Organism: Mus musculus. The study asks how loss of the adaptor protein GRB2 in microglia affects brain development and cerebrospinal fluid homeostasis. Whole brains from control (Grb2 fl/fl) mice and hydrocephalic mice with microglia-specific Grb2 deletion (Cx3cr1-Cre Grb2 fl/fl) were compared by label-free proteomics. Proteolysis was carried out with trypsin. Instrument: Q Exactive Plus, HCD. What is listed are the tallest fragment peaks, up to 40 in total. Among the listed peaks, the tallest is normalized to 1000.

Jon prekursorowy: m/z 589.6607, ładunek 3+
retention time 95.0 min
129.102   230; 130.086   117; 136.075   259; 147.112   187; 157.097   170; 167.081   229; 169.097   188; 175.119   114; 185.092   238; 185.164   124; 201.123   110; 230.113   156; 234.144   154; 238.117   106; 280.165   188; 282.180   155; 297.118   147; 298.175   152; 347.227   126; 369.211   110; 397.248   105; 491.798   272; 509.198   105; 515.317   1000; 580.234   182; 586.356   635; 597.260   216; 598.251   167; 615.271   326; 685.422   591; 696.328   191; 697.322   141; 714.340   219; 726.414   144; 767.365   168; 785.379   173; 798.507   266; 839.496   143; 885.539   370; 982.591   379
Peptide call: QGQETAVAPSLVAPALSK - 0.99
Modified residues: none
Elemental formula: C77H131N21O26
Mass error: +1.6 ppm
Order not fixed by the main ion series: Q1-A6, P14-A15
Fragment matches:
y1 147.112
y2 234.144
y3 347.227
y5 515.317
y6 586.356
y7 685.422
y8 798.507
y9 885.539
y10 982.591
y10++ 491.798
b6 615.271
b7 714.340
b8 785.379
y1-H2O 129.102
y1-NH3 130.086
y4-NH3++ 201.123
b3-NH3 297.118
b6-H2O 597.260
b6-NH3 598.251
b7-H2O 696.328
b8-H2O 767.365
PS-CO internal 157.097
PS-H2O internal 167.081
AP internal 169.097
PS internal 185.092
PSL-H2O internal 280.165
PAL internal 282.180
PSL internal 298.175
APSL internal 369.211